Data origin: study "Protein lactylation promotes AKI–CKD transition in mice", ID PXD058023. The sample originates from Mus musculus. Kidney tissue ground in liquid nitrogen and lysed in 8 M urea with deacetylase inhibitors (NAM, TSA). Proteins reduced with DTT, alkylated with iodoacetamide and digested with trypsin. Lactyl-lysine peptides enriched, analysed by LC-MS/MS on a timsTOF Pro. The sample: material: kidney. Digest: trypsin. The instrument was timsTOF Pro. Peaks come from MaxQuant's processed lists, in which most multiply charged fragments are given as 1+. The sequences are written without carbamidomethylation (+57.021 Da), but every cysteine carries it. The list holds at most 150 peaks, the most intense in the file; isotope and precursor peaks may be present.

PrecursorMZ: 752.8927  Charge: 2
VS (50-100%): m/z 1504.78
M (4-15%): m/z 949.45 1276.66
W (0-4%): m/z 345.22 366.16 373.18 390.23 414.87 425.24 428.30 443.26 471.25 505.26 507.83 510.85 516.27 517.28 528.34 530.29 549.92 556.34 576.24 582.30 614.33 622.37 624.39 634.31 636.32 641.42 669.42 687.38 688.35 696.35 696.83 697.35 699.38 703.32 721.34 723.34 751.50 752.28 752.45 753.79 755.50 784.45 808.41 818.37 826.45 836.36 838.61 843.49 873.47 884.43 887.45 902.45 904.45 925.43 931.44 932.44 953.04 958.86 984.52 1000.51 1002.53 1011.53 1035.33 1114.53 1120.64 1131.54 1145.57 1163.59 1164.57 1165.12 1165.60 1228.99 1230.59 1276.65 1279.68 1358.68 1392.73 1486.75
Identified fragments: 390.23 is y(3), 505.26 is y(4), 528.34 is a(4), 556.34 is b(4), 582.30 is y(9)(2+), 634.31 is y(5), 669.42 is b(5), 696.35 is y(11)(2+), 703.32 is y(6)-18, 721.34 is y(6), 784.45 is b(6), 836.36 is y(7), 931.44 is y(8)-18, 932.44 is y(8)-18+i, 949.45 is y(8), 1000.51 is b(8), 1145.57 is y(9)-18, 1163.59 is y(9), 1276.66 is y(10), 1358.68 is b(11), 1504.78 is precursor
Matches: {"LDIK[+86.0368]LDSEDKDK": "90%"}
Formula: C64H109N15O26
Calculated monoisotopic mass: 1503.7668 Da
Precursor error: +2.7 ppm
Backbone bonds with an ion: 10 of 11
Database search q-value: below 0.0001
Source protein: Elongation factor 2 (Eef2, P58252)
Position in protein: 319-330
Protein's organism: Mus musculus